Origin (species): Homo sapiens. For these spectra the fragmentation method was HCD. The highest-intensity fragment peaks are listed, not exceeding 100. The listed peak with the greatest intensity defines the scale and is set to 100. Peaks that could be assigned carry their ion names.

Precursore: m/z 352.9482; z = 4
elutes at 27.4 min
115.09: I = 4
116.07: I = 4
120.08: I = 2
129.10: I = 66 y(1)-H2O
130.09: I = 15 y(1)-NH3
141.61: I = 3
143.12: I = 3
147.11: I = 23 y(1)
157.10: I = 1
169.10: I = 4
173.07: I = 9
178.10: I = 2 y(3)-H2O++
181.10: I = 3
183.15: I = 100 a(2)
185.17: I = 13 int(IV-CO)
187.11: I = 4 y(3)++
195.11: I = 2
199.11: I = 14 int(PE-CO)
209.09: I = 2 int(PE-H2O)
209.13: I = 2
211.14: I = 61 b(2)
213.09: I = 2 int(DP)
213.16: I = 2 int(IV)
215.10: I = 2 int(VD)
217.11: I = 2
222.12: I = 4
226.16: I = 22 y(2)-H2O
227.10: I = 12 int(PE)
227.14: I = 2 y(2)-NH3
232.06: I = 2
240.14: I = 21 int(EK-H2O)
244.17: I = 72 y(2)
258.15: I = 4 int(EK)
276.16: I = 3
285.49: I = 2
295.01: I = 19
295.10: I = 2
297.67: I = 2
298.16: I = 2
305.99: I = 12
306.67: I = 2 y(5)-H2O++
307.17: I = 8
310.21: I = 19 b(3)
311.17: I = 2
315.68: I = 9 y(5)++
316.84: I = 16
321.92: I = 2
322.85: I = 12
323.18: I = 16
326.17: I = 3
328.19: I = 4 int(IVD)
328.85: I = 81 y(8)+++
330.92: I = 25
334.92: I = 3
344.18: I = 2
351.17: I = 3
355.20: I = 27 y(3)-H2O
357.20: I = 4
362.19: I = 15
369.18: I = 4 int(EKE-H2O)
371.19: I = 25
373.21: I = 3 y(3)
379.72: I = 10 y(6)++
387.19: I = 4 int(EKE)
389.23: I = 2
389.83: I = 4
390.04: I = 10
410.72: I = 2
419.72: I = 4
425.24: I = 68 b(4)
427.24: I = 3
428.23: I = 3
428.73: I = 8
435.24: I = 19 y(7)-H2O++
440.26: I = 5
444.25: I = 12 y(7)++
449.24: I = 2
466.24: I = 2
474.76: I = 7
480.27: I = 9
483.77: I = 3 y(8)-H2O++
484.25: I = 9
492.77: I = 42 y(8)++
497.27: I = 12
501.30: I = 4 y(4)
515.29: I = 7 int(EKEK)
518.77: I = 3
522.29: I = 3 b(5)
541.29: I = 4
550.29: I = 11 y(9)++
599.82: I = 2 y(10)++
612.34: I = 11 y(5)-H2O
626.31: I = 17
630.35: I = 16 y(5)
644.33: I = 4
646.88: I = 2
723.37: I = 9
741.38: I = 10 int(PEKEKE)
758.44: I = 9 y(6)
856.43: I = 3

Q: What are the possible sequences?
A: {"PIVDPEKEKEPK": "99%"}

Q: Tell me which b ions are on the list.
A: b2, b3, b4 and b5.

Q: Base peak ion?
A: m/z 183.15 corresponds to a(2), i.e. the first 2 residues (PI), charge 1+, minus CO.

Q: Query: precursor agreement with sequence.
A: Since the calculated m/z is 352.9475, the error works out to +1.9 ppm.